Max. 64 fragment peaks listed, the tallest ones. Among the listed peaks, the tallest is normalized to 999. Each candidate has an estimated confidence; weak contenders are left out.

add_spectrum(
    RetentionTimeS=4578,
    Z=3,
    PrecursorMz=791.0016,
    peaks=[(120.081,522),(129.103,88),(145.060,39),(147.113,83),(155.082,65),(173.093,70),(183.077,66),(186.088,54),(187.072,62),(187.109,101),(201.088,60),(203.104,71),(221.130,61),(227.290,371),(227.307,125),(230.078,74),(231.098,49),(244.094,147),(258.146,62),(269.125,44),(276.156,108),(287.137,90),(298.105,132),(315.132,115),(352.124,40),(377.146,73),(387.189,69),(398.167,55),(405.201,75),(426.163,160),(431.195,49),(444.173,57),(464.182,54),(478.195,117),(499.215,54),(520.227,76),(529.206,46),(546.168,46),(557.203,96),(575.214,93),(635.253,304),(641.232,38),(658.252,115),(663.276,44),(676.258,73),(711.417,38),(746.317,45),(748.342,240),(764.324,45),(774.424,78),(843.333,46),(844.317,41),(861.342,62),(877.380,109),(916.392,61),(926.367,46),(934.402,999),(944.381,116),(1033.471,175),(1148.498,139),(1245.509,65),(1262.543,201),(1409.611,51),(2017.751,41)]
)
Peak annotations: 147.11 y1 +K, 276.16 y2 +E, 405.20 y3 +E, 203.10 y3^2, 520.23 y4 +D, 635.25 y5 +D, 748.34 y6 +I, 877.38 y7 +E, 934.40 y8 +G, 1033.47 y9 +V, 1148.50 y10 +D, 1262.54 y11 +N, 1409.61 y12 +F, 201.09 b2 +EA, 444.17 b4 +DQ, 575.21 b5 +M, 676.26 b6 +T, 861.34 b8 +GQ, 129.10 y1-18, 258.15 y2-18, 387.19 y3-18, 916.39 y8-18, 1245.51 y11-17, 183.08 b2-18, 298.11 b3-18, 426.16 b4-18, 557.20 b5-18, 658.25 b6-18, 843.33 b8-18, 844.32 b8-17, 944.38 b9-18, 173.09 a2, 186.09 internal GQ, 187.07 internal AD, 230.08 internal ND, 244.09 internal DQ, 269.13 internal TGQ-18, 287.14 internal TGQ, 315.13 internal ADQ, 377.15 internal FND, 478.20 internal TFND, 120.08 imm(F)
Proposed sequence: EADQMTGQTFNDVGEIDDEEK
Confidence: secure
Elemental formula: C96H147N25O43S
Calculated monoisotopic mass: 2369.9805 Da
Cleavages seen: 17 of 20
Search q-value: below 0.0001

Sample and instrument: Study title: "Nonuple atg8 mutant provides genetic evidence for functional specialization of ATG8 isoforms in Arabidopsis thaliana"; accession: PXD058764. The specimen is from Arabidopsis thaliana. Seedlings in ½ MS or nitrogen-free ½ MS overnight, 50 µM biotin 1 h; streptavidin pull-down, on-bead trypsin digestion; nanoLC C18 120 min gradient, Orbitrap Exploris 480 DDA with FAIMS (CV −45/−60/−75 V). Sample details: strain: Col-0; material: seedlings, 7-day-old; extract: streptavidin pull-down of biotinylated proteins, on-bead trypsin digest. Digestion protease: trypsin. Peptides were fragmented with HCD and the spectra were recorded on Orbitrap Exploris 480.